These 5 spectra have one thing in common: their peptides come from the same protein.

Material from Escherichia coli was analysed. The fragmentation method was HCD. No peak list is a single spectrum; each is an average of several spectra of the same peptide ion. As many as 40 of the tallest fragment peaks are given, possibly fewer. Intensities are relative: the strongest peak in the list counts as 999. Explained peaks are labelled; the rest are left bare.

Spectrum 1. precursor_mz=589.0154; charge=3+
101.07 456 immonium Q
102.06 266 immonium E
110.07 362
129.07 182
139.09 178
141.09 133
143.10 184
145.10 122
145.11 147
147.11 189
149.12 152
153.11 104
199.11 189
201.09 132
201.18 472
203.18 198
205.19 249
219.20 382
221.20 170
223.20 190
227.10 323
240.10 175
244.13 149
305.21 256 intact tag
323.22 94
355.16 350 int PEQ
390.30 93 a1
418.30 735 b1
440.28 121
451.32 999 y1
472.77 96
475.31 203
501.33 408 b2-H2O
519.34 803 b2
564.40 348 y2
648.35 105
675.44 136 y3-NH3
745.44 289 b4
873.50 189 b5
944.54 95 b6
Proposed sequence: (itraq8)-LTPEQAEQIK(itraq8) (secure, 99%)

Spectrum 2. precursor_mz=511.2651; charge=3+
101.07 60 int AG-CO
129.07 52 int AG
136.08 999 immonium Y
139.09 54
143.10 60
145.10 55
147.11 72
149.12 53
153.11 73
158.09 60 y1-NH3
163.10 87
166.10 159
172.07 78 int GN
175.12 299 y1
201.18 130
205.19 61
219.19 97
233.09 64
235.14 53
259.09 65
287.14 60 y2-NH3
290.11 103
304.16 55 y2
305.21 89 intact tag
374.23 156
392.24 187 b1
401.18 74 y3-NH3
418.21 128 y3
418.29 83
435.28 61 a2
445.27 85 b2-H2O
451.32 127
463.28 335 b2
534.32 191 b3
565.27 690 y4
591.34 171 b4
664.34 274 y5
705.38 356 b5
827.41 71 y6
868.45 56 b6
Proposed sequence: (itraq8)-SAAGNYVFNER (secure, 99%)

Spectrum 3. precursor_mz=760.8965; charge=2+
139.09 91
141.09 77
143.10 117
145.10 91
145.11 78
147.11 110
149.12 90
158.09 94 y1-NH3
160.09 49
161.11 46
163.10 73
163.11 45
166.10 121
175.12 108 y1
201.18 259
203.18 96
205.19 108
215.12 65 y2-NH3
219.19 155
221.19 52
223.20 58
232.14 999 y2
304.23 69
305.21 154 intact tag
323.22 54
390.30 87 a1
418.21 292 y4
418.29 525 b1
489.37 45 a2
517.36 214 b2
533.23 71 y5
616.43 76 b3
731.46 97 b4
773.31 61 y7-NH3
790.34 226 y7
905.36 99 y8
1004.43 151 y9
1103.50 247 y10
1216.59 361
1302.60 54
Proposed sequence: (itraq8)-LVVDQEDADGR (secure, 99%)

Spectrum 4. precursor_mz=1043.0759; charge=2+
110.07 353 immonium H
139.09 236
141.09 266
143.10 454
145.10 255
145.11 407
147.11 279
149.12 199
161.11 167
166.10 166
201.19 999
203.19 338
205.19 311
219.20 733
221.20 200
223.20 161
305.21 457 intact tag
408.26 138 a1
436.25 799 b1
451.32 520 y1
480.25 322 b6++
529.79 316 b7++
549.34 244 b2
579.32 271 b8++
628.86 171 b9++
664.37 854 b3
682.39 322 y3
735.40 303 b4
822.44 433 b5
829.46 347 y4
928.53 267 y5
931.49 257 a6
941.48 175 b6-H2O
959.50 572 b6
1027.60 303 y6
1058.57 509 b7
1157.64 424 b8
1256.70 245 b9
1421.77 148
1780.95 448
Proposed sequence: (itraq8)-MLDASHVVVFC(cam)AK(itraq8) (secure, 99%)

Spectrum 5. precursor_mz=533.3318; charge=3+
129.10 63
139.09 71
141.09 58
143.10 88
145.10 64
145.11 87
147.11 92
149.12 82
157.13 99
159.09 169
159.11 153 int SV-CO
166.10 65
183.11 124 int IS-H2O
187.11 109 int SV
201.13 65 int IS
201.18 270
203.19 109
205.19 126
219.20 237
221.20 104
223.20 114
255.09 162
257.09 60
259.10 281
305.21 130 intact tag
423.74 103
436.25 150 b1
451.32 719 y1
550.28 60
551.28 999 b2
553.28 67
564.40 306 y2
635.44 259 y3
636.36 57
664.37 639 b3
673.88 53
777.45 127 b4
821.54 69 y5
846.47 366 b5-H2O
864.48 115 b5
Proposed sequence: (itraq8)-MDIISVALK(itraq8) (secure, 99%)

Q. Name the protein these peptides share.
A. Oxygen-insensitive NAD(P)H nitroreductase (nfsB, P38489).

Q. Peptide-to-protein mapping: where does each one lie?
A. MDIISVALK (1-9), LTPEQAEQIK (22-31), SAAGNYVFNER (63-73), MLDASHVVVFCAK (75-87), LVVDQEDADGR (97-107).

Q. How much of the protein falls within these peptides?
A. Coverage = 54/217 residues = 25%.